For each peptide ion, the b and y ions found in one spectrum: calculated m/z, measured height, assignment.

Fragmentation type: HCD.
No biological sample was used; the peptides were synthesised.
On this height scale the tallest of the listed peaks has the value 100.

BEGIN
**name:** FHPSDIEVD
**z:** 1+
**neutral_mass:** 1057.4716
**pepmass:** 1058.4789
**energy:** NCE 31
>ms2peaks
134.045 3 = y1; 285.135 100 = b2; 382.187 5 = b3; 469.219 7 = b4; 584.246 29 = b5;
697.330 25 = b6; 774.352 97 = y7; 826.373 39 = b7; 911.411 11 = y8; 925.441 27 = b8
END

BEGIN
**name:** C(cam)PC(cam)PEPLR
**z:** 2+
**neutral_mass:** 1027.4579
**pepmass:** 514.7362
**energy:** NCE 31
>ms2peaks
175.119 9 = y1; 258.091 23 = b2; 306.179 7 = y5++; 385.256 27 = y3; 386.195 15 = y6++;
418.121 28 = b3; 434.721 21 = y7++; 514.298 5 = y4; 611.351 100 = y5; 644.217 2 = b5;
771.382 42 = y6; 868.435 11 = y7
END

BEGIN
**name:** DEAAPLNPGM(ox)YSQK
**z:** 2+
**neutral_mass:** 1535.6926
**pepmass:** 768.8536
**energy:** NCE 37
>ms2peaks
147.113 4 = y1; 245.077 100 = b2; 275.171 2 = y2; 316.114 58 = b3; 362.203 8 = y3;
387.151 5 = b4; 413.692 3 = y7++; 484.204 1 = b5; 525.267 7 = y4; 575.782 2 = y10++;
672.302 2 = y5; 729.324 3 = y6; 826.376 36 = y7; 940.419 12 = y8; 1053.503 3 = y9;
1150.556 9 = y10
END

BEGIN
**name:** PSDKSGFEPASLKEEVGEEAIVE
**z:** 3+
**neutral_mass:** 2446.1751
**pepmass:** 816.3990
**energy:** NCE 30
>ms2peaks
148.060 44 = y1; 185.092 4 = b2; 247.129 83 = y2; 300.119 5 = b3; 360.213 3 = y3;
424.693 3 = b8++; 428.214 6 = b4; 473.219 4 = b9++; 508.738 10 = b10++; 515.246 3 = b5;
719.336 9 = b7; 737.365 4 = b14++; 801.886 7 = b15++; 848.378 33 = b8; 851.420 19 = b16++;
879.931 7 = b17++; 944.452 26 = b18++; 1008.973 38 = b19++; 1010.492 9 = y19++; 1016.468 5 = b10;
1044.492 100 = b20++; 1101.034 36 = b21++; 1216.584 8 = b12
END

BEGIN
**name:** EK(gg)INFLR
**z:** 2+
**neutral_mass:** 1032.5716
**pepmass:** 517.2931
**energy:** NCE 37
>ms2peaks
175.119 30 = y1; 288.203 22 = y2; 372.188 4 = b2; 435.271 25 = y3; 452.772 1 = y6++;
485.272 2 = b3; 549.314 85 = y4; 662.398 100 = y5; 904.536 3 = y6
END

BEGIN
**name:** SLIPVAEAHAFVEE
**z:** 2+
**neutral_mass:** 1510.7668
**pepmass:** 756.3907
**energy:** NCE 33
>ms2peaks
148.060 15 = y1; 201.123 100 = b2; 277.103 11 = y2; 314.207 12 = b3; 376.171 4 = y3;
411.260 1 = b4; 523.240 2 = y4; 599.791 15 = y11++; 656.333 2 = y12++; 731.336 13 = y6;
802.373 9 = y7; 918.504 1 = b9; 931.416 5 = y8; 989.541 3 = b10; 1002.453 22 = y9;
1101.521 8 = y10; 1136.610 4 = b11; 1198.574 61 = y11; 1235.678 2 = b12; 1311.658 2 = y12
END

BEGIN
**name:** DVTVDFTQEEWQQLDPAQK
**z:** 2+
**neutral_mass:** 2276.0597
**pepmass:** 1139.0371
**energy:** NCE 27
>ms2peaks
147.113 2 = y1; 215.103 9 = b2; 275.171 8 = y2; 316.150 31 = b3; 346.208 5 = y3;
415.219 3 = b4; 443.261 100 = y4; 530.246 11 = b5; 558.288 32 = y5; 671.372 12 = y6;
677.314 6 = b6; 778.362 5 = b7; 799.431 15 = y7; 927.489 14 = y8; 1113.569 20 = y9;
1164.505 6 = b10; 1242.611 15 = y10; 1350.585 2 = b11; 1371.654 15 = y11; 1499.713 11 = y12;
1600.760 15 = y13; 1747.829 5 = y14; 1862.856 9 = y15
END